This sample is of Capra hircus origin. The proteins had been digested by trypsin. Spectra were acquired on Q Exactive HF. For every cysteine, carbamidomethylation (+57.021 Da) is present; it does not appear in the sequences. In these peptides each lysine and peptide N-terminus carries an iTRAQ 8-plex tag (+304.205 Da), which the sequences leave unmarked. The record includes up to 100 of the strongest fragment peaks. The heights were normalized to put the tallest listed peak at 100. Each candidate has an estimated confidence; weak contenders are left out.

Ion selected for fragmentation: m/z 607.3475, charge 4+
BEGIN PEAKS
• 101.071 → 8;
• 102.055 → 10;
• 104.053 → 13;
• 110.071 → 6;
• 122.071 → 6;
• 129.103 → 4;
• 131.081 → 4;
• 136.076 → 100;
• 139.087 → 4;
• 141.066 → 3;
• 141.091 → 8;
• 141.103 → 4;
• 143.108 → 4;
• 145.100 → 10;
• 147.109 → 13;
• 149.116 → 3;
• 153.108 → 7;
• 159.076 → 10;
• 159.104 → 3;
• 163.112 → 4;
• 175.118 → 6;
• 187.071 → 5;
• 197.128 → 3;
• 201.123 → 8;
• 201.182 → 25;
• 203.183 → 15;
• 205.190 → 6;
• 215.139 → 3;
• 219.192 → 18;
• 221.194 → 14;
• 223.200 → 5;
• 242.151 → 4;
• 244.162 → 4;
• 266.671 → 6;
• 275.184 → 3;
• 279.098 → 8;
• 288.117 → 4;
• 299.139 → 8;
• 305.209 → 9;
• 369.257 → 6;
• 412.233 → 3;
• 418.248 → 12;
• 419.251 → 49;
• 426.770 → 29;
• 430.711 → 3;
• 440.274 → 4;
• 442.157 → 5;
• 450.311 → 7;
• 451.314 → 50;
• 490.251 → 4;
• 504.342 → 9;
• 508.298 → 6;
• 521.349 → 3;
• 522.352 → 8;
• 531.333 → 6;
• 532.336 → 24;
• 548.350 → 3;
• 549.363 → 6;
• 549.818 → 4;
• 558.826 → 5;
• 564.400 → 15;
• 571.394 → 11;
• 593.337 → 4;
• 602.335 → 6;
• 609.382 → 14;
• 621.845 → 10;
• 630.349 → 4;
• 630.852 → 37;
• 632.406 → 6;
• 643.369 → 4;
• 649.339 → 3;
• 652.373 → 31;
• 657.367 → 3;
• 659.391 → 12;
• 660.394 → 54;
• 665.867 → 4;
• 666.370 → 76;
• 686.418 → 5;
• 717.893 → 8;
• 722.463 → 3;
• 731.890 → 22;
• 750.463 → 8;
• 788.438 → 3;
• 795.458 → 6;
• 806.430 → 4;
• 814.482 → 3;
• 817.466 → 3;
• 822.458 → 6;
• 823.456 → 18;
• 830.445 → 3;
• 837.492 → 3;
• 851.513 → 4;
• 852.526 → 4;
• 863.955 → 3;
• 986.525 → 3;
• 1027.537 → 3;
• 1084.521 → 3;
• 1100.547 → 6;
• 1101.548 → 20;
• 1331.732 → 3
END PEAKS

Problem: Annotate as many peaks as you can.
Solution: immonium E (102.055); immonium M (104.053); immonium Y (136.076); internal TGE (288.117); cleaved tag (305.209); b1++ (369.257); b2++ (426.770); y1 (451.314); b3++ (508.298); b4-H2O++ (549.818); b4++ (558.826); y2 (564.400); b5-H2O++ (593.337); b5++ (602.335); b6-H2O++ (621.845); b6++ (630.852); b7-H2O++ (657.367); b7++ (666.370); b8++ (731.890); y4 (750.463); b9++ (788.438); b10-NH3++ (830.445); y5 (851.513); b2 (852.526); b7 (1331.732)

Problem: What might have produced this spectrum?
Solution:
1. KDYTSGAMLTGELK, probability 99%

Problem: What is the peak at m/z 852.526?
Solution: The signal at m/z 852.526 is annotated b2: the first 2 residues (KD), charge 1+.